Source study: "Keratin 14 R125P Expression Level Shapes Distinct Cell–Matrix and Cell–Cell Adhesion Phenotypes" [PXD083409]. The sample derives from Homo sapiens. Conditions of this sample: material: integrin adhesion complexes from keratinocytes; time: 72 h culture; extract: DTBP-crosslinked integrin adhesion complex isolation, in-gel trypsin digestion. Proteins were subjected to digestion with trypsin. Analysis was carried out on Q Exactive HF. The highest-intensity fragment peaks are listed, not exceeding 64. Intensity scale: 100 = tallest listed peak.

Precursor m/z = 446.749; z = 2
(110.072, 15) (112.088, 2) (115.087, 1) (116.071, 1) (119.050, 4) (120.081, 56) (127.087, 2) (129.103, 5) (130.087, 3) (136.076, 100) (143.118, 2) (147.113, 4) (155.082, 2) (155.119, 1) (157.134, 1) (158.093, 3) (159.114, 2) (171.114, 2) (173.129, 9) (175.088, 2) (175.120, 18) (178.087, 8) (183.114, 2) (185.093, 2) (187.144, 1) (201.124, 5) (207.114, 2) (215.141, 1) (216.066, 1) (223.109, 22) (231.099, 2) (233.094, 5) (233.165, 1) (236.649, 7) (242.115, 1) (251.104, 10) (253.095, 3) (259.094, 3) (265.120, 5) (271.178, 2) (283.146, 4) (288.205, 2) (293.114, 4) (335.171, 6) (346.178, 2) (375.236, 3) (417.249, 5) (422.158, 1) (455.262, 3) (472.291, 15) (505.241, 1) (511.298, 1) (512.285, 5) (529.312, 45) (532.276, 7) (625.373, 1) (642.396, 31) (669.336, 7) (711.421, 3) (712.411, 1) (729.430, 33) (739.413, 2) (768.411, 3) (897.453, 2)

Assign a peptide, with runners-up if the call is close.
YSLGPSLR
Assignment confidence: 99%
Runners-up: -

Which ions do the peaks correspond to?
175.12 [y1] | 288.21 [y2] | 375.24 [y3] | 472.29 [y4] | 236.65 [y4^2] | 529.31 [y5] | 642.40 [y6] | 729.43 [y7] | 251.10 [b2] | 158.09 [y1-NH3] | 271.18 [y2-NH3] | 455.26 [y4-NH3] | 511.30 [y5-H2O] | 512.29 [y5-NH3] | 625.37 [y6-NH3] | 711.42 [y7-H2O] | 233.09 [b2-H2O] | 346.18 [b3-H2O] | 223.11 [a2] | 127.09 [internal GP-CO] | 143.12 [internal LG-CO] | 155.08 [internal GP] | 171.11 [internal LG] | 173.13 [internal SL-CO] | 183.11 [internal SL-H2O] | 185.09 [internal PS] | 201.12 [internal SL] | 242.12 [internal GPS] | 112.09 [imm(R-NH3)] | 136.08 [imm(Y)]